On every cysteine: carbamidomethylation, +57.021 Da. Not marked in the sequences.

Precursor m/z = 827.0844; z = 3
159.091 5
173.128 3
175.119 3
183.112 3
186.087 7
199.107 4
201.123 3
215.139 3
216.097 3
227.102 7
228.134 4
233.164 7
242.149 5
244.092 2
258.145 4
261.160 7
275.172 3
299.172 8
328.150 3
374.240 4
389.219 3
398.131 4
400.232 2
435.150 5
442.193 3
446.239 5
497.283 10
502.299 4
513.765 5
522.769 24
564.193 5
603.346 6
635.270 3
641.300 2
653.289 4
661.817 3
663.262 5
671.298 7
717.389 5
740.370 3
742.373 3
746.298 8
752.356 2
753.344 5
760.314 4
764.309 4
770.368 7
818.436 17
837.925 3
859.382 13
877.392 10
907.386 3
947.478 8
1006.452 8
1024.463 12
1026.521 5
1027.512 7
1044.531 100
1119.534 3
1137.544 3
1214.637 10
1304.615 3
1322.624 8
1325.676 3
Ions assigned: 275.17 y2; 374.24 y3; 502.30 y4; 603.35 y5; 717.39 y6; 818.44 y7; 947.48 y8; 1044.53 y9; 522.77 y9 2+; 1214.64 y11; 435.15 b4; 564.19 b5; 663.26 b6; 764.31 b7; 877.39 b8; 1024.46 b9; 1137.54 b10; 1322.62 b12; 258.15 y2-NH3; 1026.52 y9-H2O; 1027.51 y9-NH3; 513.77 y9-H2O 2+; 1325.68 y12-NH3; 746.30 b7-H2O; 859.38 b8-H2O; 1006.45 b9-H2O; 1119.53 b10-H2O; 1304.62 b12-H2O; 635.27 a6; 173.13 internal-VT-CO; 183.11 internal-VT-H2O; 186.09 internal-QG; 199.11 internal-PE-CO; 201.12 internal-VT; 215.14 internal-TI; 216.10 internal-TN; 227.10 internal-PE; 228.13 internal-QV; 233.16 internal-IF-CO; 242.15 internal-IQ; 261.16 internal-IF; 299.17 internal-IQG; 328.15 internal-PET; 389.22 internal-FIQ; 442.19 internal-PETN; 446.24 internal-FIQG; 671.30 internal-PETNTQ
Leading candidate: FGDDEVTIFIQGLPETNTQVQK
Confidence in the match: 99%
Competing matches: none in contention
Mods: none
Precursor mass error: +1.4 ppm
Matched intensity: 85%
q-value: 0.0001
Neutral mass: 2478.231 Da

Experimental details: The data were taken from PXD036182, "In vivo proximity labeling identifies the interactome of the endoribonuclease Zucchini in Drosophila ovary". The sample comes from Drosophila melanogaster. Sample conditions: material: ovary; genotype: transgenic Zucchini-TurboID; treatment: bait: Zucchini-TurboID; extract: streptavidin-enriched biotinylated peptides. The protease used was trypsin. Acquisition details: instrument Orbitrap Eclipse, fragmentation HCD.